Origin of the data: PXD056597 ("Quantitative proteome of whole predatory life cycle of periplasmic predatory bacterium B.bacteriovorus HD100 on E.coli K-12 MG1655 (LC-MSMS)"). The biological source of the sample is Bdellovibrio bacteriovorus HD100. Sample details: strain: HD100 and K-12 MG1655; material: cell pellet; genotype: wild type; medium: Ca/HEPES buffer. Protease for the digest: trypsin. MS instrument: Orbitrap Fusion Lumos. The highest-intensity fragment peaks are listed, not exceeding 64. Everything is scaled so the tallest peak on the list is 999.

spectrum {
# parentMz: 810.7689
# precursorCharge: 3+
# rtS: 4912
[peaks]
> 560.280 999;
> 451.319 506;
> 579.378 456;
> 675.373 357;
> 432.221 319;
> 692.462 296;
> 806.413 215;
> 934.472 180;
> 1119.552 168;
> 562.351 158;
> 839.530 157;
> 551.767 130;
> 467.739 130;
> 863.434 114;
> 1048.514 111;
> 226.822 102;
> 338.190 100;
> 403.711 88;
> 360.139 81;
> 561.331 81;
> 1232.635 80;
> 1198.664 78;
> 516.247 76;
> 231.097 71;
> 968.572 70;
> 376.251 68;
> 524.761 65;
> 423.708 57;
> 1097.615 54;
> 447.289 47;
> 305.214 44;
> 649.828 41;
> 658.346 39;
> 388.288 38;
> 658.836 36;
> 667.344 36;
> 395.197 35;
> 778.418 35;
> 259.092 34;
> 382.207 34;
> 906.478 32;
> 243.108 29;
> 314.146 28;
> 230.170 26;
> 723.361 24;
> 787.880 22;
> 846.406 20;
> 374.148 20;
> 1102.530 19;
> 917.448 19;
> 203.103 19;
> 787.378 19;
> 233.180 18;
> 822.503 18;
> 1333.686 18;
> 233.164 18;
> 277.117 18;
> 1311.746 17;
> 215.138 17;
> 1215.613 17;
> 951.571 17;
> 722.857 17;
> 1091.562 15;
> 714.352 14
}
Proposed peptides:
1. [TMTpro]-AANNMGANALTEEFLQK[TMTpro]	fair
2. [TMTpro]-AANNMGANAITEEFLQK[TMTpro]	speculative
Measured neutral mass: 2429.285 Da
Peak identities under the best match: 451.319 (y1), 579.378 (y2), 692.462 (y3), 839.530 (y4), 968.572 (y5), 1097.615 (y6), 1198.664 (y7), 1311.746 (y8), 376.251 (b1), 447.289 (b2), 561.331 (b3), 675.373 (b4), 806.413 (b5), 863.434 (b6), 934.472 (b7), 1048.514 (b8), 1119.552 (b9), 1232.635 (b10), 1333.686 (b11), 562.351 (y2-NH3), 822.503 (y4-NH3), 658.346 (b4-NH3), 846.406 (b6-NH3), 917.448 (b7-NH3), 1102.530 (b9-NH3), 1215.613 (b10-NH3), 778.418 (a5), 906.478 (a7), 1091.562 (a9), 203.103 (internal-TE-CO), 215.138 (internal-LT), 231.097 (internal-TE), 243.108 (internal-GAN), 259.092 (internal-EE), 277.117 (internal-EF), 314.146 (internal-GANA), 360.139 (internal-TEE), 374.148 (internal-NMGA), 305.214 (whole tag)